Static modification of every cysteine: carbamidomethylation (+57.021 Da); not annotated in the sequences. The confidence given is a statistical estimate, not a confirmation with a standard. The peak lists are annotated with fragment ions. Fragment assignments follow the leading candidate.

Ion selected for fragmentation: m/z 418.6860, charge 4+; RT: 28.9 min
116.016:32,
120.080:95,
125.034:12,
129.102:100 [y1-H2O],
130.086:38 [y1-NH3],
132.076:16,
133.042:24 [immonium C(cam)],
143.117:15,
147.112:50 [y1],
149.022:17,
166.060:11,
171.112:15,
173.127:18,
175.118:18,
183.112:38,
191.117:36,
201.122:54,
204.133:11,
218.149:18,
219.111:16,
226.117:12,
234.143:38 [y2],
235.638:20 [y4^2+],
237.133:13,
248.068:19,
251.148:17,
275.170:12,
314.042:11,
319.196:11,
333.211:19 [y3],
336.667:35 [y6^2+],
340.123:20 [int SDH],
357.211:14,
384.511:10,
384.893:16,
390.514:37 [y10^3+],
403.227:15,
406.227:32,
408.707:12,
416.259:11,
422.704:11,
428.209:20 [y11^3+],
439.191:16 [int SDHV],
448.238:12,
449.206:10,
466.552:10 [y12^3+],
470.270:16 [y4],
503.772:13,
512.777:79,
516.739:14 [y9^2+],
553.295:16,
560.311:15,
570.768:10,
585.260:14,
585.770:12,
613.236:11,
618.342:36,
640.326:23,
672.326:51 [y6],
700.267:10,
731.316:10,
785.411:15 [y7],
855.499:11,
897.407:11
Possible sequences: {"NCDIHSCISDHVSK": "near certain"}
Modified residues: only the fixed ones
Theoretical neutral mass: 1670.7141 Da
Precursor error: +0.5 ppm
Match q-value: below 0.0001
Protein's organism: Sparus aurata
Neutral mass: 1670.715 Da
Likely co-fragmented peptide: LKDPCSFSTAK, 3+, precursor 418.55. Ions: 218.149: y2, 319.196: y3, 357.211: b3, 406.227: y4, 553.295: y5, 640.326: y6, 897.407: y8

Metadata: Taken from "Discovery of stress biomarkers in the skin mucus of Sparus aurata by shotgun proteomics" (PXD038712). The specimen is from Sparus aurata. The protease used was trypsin. The spectra were recorded on Q Exactive.